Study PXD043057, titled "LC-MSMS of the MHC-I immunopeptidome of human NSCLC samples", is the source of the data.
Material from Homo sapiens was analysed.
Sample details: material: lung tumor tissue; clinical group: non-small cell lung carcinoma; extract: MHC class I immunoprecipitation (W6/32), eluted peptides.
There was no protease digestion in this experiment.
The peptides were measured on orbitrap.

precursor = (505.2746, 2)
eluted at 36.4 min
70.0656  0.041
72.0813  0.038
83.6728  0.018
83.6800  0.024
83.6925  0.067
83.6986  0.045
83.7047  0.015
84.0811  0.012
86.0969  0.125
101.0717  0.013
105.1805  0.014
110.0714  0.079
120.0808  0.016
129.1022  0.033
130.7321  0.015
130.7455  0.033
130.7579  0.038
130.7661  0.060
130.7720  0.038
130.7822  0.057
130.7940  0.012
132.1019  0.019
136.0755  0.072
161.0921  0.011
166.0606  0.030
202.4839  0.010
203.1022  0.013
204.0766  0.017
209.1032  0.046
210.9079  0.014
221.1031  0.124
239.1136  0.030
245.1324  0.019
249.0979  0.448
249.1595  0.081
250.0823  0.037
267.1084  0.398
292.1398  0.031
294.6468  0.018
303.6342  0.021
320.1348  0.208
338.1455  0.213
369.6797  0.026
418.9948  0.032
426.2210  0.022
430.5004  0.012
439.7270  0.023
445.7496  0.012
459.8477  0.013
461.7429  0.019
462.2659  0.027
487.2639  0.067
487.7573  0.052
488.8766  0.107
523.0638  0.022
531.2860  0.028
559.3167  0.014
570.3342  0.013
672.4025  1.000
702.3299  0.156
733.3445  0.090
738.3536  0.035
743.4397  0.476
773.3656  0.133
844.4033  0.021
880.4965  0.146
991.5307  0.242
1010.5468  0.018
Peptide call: EHAPIRSSL
Probability: 0.99
Calculated monoisotopic mass: 1008.5352 Da; Error: -0.6 ppm; Share of listed intensity explained: 60%; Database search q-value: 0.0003; Observed mass: 1008.535 Da
Assignments:
mz,ion
132.1019,y1
462.2659,y4
672.4025,y6
743.4397,y7
880.4965,y8
267.1084,b2
338.1455,b3
439.7270,b8^2+
249.0979,b2-H2O
320.1348,b3-H2O
239.1136,a2
209.1032,internal HA
70.0656,imm(P)
86.0969,imm(L/I)
110.0714,imm(H)